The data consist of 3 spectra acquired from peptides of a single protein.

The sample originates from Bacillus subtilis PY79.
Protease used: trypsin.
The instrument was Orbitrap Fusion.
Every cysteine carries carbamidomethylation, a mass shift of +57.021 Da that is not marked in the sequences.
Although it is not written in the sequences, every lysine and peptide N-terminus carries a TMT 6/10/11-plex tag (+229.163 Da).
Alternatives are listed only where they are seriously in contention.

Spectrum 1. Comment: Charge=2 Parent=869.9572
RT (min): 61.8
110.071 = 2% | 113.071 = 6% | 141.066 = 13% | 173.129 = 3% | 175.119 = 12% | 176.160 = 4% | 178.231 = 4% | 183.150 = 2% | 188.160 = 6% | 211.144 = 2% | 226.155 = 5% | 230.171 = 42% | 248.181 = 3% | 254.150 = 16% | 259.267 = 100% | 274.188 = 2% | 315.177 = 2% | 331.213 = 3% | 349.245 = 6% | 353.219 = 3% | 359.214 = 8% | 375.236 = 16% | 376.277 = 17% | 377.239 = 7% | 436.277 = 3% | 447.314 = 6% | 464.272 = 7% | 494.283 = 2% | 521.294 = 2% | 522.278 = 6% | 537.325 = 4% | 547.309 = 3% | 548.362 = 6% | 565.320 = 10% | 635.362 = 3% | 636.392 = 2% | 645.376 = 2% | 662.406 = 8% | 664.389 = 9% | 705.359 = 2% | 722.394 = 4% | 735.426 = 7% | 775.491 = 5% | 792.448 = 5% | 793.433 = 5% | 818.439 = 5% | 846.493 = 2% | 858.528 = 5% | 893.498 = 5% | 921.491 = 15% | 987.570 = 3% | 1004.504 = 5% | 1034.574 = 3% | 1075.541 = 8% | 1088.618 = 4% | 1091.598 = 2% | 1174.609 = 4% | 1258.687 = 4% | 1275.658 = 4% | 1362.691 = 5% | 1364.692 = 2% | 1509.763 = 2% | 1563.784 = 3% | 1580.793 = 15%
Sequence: FSTVAGELGSADTVR (90%)
Fragment ions:
175.12,y1
274.19,y2
375.24,y3
705.36,y7
818.44,y8
1004.50,y10
1075.54,y11
1174.61,y12
1275.66,y13
1362.69,y14
377.24,b1
464.27,b2
565.32,b3
664.39,b4
735.43,b5
792.45,b6
921.49,b7
1034.57,b8
1091.60,b9
1364.69,b12
547.31,b3-H2O
349.25,a1
436.28,a2
537.33,a3
636.39,a4
893.50,a7
230.17,tag ion

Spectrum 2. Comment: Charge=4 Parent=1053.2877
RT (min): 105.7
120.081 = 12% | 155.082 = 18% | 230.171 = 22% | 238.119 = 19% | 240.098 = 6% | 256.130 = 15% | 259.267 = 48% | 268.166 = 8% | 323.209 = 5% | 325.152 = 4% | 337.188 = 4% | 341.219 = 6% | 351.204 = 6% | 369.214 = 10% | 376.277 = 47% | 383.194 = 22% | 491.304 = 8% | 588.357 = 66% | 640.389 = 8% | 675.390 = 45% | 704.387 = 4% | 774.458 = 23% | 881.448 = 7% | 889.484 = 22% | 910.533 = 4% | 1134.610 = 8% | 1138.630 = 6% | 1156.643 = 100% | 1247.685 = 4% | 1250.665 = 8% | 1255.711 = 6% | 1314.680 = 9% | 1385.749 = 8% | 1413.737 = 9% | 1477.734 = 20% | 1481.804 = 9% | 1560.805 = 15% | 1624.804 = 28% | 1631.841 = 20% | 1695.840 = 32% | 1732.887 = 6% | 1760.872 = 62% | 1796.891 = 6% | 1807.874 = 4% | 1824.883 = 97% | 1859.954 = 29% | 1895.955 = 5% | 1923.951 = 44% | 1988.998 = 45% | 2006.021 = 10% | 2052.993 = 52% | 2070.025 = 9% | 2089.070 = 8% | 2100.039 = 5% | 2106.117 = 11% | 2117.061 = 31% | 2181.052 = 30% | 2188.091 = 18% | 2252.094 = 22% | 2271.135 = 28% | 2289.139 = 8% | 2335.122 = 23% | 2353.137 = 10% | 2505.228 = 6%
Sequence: M[Oxidation]VLDRNPENYFAEVEQATFSPGTLVPGIDVSPDK (99%)
Fragment ions:
376.28,y1
491.30,y2
588.36,y3
675.39,y4
774.46,y5
889.48,y6
1156.64,y9
1255.71,y10
704.39,b4
1314.68,b9
1477.73,b10
1624.80,b11
1695.84,b12
1824.88,b13
1923.95,b14
2052.99,b15
2181.05,b16
2252.09,b17
2353.14,b18
1138.63,y9-H2O
640.39,b4-CH4SO
910.53,b6-CH4SO
1250.67,b9-CH4SO
1413.74,b10-CH4SO
1560.81,b11-CH4SO
1631.84,b12-CH4SO
1859.95,b14-CH4SO
1989.00,b15-CH4SO
2117.06,b16-CH4SO
2188.09,b17-CH4SO
2289.14,b18-CH4SO
2335.12,b18-H2O
1796.89,a13
1895.96,a14
155.08,internal-PG
238.12,internal-PGT-H2O
256.13,internal-PGT
268.17,internal-PGI
369.21,internal-PGTL
383.19,internal-PGID
120.08,immonium F
230.17,tag ion

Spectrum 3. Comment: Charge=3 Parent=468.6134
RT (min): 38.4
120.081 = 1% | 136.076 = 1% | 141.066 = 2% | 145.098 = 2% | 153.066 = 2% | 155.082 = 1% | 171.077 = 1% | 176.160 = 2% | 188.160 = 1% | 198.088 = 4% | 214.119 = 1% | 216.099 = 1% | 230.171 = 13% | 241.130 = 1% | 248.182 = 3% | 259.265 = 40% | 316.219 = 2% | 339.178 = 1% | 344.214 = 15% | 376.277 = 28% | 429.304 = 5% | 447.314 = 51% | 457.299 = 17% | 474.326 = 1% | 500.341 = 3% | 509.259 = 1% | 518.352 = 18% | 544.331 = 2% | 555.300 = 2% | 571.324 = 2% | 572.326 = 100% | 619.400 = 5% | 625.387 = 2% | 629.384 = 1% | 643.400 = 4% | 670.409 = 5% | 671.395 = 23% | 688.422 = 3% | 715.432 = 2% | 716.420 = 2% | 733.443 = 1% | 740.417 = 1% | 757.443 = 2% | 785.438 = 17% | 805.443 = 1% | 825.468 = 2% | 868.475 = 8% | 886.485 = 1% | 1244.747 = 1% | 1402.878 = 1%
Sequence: NLDVNTAAK (99%)
Fragment ions:
376.28,y1
447.31,y2
518.35,y3
619.40,y4
733.44,y5
344.21,b1
457.30,b2
572.33,b3
671.40,b4
785.44,b5
886.49,b6
500.34,y3-H2O
715.43,y5-H2O
716.42,y5-NH3
555.30,b3-NH3
868.48,b6-H2O
316.22,a1
429.30,a2
544.33,a3
643.40,a4
757.44,a5
198.09,internal-NT-H2O
214.12,internal-VN
216.10,internal-NT
230.17,tag ion

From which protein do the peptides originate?
Vegetative catalase (katA, P26901).

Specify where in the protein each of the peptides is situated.
FSTVAGELGSADTVR (92-106), NLDVNTAAK (223-231), MVLDRNPENYFAEVEQATFSPGTLVPGIDVSPDK (295-328).

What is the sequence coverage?
Coverage = 58/483 residues = 12%.